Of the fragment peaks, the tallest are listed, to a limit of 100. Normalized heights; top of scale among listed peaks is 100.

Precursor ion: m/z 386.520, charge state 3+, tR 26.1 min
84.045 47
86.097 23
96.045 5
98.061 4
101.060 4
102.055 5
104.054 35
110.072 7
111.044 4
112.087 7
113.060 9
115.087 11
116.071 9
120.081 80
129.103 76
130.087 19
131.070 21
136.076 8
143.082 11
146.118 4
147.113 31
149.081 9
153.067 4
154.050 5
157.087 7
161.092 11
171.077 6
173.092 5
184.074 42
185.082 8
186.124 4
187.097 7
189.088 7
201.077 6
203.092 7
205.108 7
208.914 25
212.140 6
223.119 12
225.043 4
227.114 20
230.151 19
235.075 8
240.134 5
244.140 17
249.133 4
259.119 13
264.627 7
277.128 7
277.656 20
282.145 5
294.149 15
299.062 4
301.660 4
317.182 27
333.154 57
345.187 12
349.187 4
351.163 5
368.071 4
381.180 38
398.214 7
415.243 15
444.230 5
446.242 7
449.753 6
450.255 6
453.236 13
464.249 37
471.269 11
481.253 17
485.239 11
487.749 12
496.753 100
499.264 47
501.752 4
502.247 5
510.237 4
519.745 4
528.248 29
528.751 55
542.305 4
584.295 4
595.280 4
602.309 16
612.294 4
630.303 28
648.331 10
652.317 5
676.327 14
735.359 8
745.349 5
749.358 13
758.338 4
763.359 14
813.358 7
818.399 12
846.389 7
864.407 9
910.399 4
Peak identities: {"imm(M)": 104.054, "imm(R-NH3)": 112.087, "imm(F)": 120.081, "y1-H2O": 129.103, "y1-NH3": 130.087, "y1": 147.113, "a2": 161.092, "b2-H2O": 171.077, "b2": 189.088, "y2-CH4SO": 230.151, "y4^2": 264.627, "y2": 294.149, "y3-CH4SO": 317.182, "b3": 345.187, "y3": 381.180, "SRPG internal": 398.214, "y8-CH4SO^2": 453.236, "y4-CH4SO": 464.249, "a5": 471.269, "b5-H2O": 481.253, "y8^2": 485.239, "y9-CH4SO^2": 496.753, "b5": 499.264, "y4-H2O": 510.237, "y9-H2O^2": 519.745, "y4": 528.248, "y9^2": 528.751, "a6": 602.309, "b6-H2O": 612.294, "b6": 630.303, "y6-CH4SO": 652.317, "y7": 813.358, "b8-H2O": 846.389, "b8": 864.407}
Proposed peptide: TSRPGMFSM(+15.99)K
ID confidence: firm, 99%
Chemical formula: C48H80N14O15S2
Calculated mass: 1156.5369 Da
Intensity explained: 55%
Cleavages seen: 8 of 9
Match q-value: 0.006
From protein: Acyl-CoA-binding domain-containing protein 6 (ACBP6, P57752)
Protein positions: 43-52
Species: Arabidopsis thaliana
Residues whose order the peaks leave open: P4-G5

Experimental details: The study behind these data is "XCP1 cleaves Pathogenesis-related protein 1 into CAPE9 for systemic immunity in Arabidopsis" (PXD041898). Material from Arabidopsis thaliana was analysed. Sample details: material: Leaf; genotype: wild type; treatment: salicylic acid. Proteolytic enzyme: trypsin. The data come from Q Exactive HF.